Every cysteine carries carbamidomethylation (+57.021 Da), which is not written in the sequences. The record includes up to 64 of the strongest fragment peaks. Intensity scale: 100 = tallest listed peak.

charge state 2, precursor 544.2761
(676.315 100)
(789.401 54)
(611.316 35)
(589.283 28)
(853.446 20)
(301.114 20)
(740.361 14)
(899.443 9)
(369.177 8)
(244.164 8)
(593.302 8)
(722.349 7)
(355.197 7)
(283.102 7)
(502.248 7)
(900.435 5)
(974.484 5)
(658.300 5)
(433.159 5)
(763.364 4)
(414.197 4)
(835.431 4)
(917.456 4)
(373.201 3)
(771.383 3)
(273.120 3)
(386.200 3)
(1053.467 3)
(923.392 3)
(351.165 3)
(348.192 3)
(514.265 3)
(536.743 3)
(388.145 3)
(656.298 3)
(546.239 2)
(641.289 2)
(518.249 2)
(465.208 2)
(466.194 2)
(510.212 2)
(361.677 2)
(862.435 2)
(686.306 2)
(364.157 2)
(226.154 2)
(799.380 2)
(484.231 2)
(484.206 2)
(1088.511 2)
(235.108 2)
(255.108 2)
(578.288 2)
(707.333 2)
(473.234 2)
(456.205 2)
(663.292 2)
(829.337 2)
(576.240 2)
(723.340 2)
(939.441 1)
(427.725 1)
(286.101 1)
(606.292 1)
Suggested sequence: AYLEPEHTK
P(correct): 0.99
Calculated mass: 1086.5346 Da
Bond coverage: 4 of 8
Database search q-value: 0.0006
Taxon: Homo sapiens
Neutral mass: 1086.538 Da
Fragment annotation:
514.265: y4
611.316: y5 +P
740.361: y6 +E
853.446: y7 +L
235.108: b2 +AY
348.192: b3 +L
593.302: y5-H2O
722.349: y6-H2O
723.340: y6-NH3
361.677: y6-H2O++
835.431: y7-H2O
465.208: internal PEHT

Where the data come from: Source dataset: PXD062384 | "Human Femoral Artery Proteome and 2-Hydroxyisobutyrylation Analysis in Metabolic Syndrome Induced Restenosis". Sample species: Homo sapiens. The study examines how metabolic syndrome relates to restenosis after stenting in peripheral arterial disease, profiling the proteome and lysine 2-hydroxyisobutyrylation (Khib) in human femoral artery tissue. Whole-proteome and Khib-modified peptide analyses were performed on restenotic vessels from patients with and without metabolic syndrome. Cleaved with trypsin. MS instrument: timsTOF Pro. Peaks come from MaxQuant's processed lists, in which most multiply charged fragments are given as 1+.